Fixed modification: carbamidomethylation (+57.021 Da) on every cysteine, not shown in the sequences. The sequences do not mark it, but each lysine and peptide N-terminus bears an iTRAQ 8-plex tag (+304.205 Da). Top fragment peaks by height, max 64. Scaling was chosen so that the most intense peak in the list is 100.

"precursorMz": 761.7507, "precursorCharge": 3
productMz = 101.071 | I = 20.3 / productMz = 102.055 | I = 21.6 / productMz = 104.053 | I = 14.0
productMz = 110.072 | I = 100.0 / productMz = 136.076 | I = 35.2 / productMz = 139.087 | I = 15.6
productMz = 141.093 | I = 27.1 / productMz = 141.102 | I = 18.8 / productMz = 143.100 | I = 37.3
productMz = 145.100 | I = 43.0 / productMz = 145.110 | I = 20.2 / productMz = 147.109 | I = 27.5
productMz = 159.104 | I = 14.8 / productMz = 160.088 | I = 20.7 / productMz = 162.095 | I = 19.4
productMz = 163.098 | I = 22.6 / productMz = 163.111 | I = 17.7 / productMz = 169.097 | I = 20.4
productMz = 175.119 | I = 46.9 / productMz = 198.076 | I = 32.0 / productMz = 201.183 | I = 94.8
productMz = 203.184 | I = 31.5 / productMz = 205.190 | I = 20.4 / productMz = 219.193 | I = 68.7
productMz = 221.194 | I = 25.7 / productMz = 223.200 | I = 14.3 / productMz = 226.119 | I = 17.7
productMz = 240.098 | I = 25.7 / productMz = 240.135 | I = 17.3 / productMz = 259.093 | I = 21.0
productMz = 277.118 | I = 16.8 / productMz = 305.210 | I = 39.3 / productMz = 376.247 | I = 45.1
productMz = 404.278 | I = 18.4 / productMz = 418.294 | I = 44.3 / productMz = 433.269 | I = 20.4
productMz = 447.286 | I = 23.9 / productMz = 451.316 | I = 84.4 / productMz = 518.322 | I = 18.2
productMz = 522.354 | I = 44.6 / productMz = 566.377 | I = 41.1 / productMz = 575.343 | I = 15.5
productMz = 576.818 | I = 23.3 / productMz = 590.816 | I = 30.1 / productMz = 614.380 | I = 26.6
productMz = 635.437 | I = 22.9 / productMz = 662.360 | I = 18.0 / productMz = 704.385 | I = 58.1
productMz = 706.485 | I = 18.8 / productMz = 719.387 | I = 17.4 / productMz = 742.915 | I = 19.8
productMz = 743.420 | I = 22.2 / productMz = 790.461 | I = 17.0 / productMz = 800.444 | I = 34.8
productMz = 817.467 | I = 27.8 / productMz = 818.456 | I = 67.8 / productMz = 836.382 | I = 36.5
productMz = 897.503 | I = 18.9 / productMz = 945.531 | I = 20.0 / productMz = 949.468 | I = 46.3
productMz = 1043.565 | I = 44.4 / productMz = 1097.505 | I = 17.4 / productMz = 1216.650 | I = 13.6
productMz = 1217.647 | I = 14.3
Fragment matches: 101.071 = Imm-Q, 102.055 = Imm-E, 104.053 = Imm-M, 305.210 = tag ion, 376.247 = b1, 447.286 = b2, 451.316 = y1, 518.322 = b3, 522.354 = y2, 575.343 = b4, 635.437 = y3, 704.385 = b5, 817.467 = b6, 945.531 = b7
Best candidate: AAAGELQEDSGLMALAK
Confidence: very high
Elemental formula: C84[13C]14H167N25[15N]2O32S; Theoretical neutral mass: 2282.2402 Da; Mass error: -4.3 ppm; Intensity explained: 23%; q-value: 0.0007; Species: Homo sapiens; Observed mass: 2282.230 Da; Residues the ladder does not order: E8-A14

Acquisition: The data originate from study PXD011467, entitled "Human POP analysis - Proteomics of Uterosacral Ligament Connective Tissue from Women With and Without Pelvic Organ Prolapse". The sample originates from Homo sapiens. The enzyme used for digestion was trypsin. Instrument for these spectra: Q Exactive.